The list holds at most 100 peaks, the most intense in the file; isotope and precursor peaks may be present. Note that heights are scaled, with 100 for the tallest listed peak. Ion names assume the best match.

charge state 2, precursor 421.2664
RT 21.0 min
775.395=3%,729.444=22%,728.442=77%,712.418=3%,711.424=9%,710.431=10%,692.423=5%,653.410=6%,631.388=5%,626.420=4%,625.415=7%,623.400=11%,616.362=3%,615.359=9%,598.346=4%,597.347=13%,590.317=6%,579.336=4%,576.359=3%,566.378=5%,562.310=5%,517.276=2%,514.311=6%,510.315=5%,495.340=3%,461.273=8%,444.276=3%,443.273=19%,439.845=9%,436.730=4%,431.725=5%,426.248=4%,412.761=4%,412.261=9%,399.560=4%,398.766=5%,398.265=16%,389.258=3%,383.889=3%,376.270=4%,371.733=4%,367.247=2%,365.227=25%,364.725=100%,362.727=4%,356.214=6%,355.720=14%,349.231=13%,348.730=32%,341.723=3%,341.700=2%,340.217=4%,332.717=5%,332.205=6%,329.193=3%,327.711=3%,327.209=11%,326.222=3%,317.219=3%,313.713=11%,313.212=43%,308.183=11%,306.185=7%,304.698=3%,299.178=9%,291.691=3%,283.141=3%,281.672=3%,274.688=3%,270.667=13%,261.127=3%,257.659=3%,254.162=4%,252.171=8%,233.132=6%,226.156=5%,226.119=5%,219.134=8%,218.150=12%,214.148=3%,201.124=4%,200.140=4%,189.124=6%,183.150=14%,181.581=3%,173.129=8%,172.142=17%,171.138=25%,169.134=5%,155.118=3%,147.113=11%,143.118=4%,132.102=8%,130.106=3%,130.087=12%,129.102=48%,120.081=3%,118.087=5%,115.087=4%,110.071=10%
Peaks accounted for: y1 +L = 132.102 | y2 +S = 219.134 | y6 = 631.388 | y7 +P = 728.442 | y7²⁺ = 364.725 | b3 +IPR = 367.247 | b4 +K = 495.340 | b5 +A = 566.378 | b6 +G = 623.400 | b7 +S = 710.431 | b7²⁺ = 355.720 | y2-H2O = 201.124 | y7-NH3²⁺ = 356.214 | b5-H2O²⁺ = 274.688 | b7-H2O = 692.423 | a2 = 183.150 | parent-H2O²⁺ = 412.261 | internal PRKAG = 510.315 | internal PRKAGS = 597.347 | y7²⁺ isotope = 365.227 | parent-H2O²⁺ isotope = 412.761 | internal PRKAGS isotope = 598.346 | y7 isotope = 729.444
Shortlist: {"IPRKAGSL": "secure"}
Mods: none
Formula: C37H68N12O10
Precursor error: +0.1 ppm
Bonds covered: 7 of 7
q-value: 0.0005
Source protein: Centromere protein C (CENPC, Q03188)
Protein positions: 320-327
Precursor neutral mass: 840.518 Da

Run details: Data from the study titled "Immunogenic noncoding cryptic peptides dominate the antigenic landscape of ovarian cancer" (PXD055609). The sample comes from Homo sapiens. The sample: clinical group: metastatic ovarian cancer; extract: HLA class I immunopeptidome. Take into account that no protease digestion was applied to these peptides. The peptide ions were fragmented by HCD; the mass spectrometer was Orbitrap Eclipse.